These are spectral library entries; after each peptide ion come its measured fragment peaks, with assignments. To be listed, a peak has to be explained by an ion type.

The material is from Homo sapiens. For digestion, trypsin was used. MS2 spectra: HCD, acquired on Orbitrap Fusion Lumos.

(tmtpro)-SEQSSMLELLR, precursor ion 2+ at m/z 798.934
175.119; I=99.1 [y1]
271.176; I=22.2 [y2-NH3]
392.247; I=25.5 [b1]
401.287; I=70.4 [y3]
521.290; I=26.0 [b2]
649.348; I=24.5 [b3]
789.928; I=54.5 [prec-H2O 2+]
805.401; I=26.5 [b5-H2O]
823.412; I=50.3 [b5]
861.486; I=23.2 [y7]
948.518; I=36.3 [y8]
954.452; I=71.8 [b6]
1067.536; I=37.3 [b7]
1076.576; I=68.8 [y9]
1196.578; I=100.0 [b8]
1205.618; I=44.7 [y10]
1309.663; I=32.5 [b9]
Confidence: 0.99

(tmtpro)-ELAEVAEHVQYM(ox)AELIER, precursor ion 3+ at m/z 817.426
110.071; I=77.2 [immonium H]
175.119; I=22.5 [y1]
267.109; I=9.7 [int EH]
434.257; I=12.8 [b1]
530.329; I=14.4 [y4]
547.341; I=14.4 [b2]
592.317; I=69.8 [b8 2+]
618.378; I=20.4 [b3]
641.852; I=26.9 [b9 2+]
705.881; I=25.1 [b10 2+]
706.382; I=26.9 [b10 2+ isotope]
730.409; I=16.9 [y6]
747.421; I=78.4 [b4]
796.091; I=15.9 [prec-CH4SO 3+]
813.446; I=20.3 [y7-CH4SO]
846.489; I=35.3 [b5]
917.526; I=37.8 [b6]
976.509; I=40.8 [y8-CH4SO]
1040.507; I=13.7 [y8]
1046.568; I=100.0 [b7]
1104.567; I=75.6 [y9-CH4SO]
1168.566; I=26.8 [y9]
1203.635; I=45.3 [y10-CH4SO]
1267.634; I=15.0 [y10]
1268.637; I=15.0 [y10 isotope]
1340.694; I=14.6 [y11-CH4SO]
Confidence: 0.99